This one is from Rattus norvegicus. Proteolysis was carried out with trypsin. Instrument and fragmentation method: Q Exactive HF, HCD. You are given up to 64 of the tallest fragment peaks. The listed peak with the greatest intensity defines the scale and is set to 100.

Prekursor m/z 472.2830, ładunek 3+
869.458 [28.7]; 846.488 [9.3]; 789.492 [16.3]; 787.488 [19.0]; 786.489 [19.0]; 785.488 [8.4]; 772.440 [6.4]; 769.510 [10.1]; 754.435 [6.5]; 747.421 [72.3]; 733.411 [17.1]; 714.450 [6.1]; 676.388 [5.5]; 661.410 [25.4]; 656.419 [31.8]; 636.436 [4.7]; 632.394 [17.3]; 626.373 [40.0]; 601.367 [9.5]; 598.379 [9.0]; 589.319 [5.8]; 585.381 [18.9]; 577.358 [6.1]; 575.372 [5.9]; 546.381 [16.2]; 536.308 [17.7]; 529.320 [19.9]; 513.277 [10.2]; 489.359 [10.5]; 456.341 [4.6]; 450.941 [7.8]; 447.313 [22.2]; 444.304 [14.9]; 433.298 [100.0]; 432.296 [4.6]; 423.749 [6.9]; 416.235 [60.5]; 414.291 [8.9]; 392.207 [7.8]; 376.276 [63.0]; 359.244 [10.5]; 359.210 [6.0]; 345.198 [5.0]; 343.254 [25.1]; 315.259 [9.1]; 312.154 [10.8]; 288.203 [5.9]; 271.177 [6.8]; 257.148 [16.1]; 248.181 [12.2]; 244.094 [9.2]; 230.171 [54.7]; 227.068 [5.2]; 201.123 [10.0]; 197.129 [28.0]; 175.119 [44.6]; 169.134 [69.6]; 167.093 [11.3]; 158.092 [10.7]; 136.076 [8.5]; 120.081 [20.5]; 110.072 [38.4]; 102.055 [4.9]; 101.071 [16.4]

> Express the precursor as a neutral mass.
Mass (neutral) 1413.827 Da, computed as (m/z − 1.00728) × 3.

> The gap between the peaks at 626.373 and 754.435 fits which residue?
Subtraction gives 128.062, which matches the residue mass of glutamine (Q) (128.059).

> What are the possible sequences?
#1 [TMT6plex]-DAPLQDIGK[TMT6plex] - firm, 99%

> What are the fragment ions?
101.071 -> imm(Q), 230.171 -> tag ion, 345.198 -> b1, 376.276 -> y1, 416.235 -> b2, 433.298 -> y2, 546.381 -> y3, 598.379 -> a4, 626.373 -> b4, 661.410 -> y4, 754.435 -> b5, 772.440 -> y5-NH3, 869.458 -> b6